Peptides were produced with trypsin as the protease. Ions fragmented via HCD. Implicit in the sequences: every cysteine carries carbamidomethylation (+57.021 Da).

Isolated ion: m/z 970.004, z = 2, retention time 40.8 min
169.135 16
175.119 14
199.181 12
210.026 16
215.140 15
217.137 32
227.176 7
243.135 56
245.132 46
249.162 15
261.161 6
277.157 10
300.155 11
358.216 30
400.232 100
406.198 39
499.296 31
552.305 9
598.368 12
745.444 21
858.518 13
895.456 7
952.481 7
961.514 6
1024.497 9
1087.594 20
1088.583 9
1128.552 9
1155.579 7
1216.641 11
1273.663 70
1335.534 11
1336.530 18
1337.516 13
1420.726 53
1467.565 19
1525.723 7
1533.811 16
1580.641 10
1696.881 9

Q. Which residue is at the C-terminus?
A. Arginine (R)

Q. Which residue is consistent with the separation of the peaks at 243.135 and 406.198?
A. With a residue mass of 163.063, tyrosine (Y) matches the gap of 163.063.

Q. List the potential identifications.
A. IEYLFGENDIFVVPQR
Reliability: very high, 99%

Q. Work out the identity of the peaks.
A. y(1) at 175.119, a(2) at 215.140, b(2) at 243.135, int. YL-CO at 249.162, int. LF at 261.161, int. YL at 277.157, y(3) at 400.232, b(3) at 406.198, y(4) at 499.296, y(5) at 598.368, y(6) at 745.444, y(7) at 858.518, y(9) at 1087.594, y(10) at 1216.641, y(11) at 1273.663, y(12) at 1420.726, y(13) at 1533.811, y(14) at 1696.881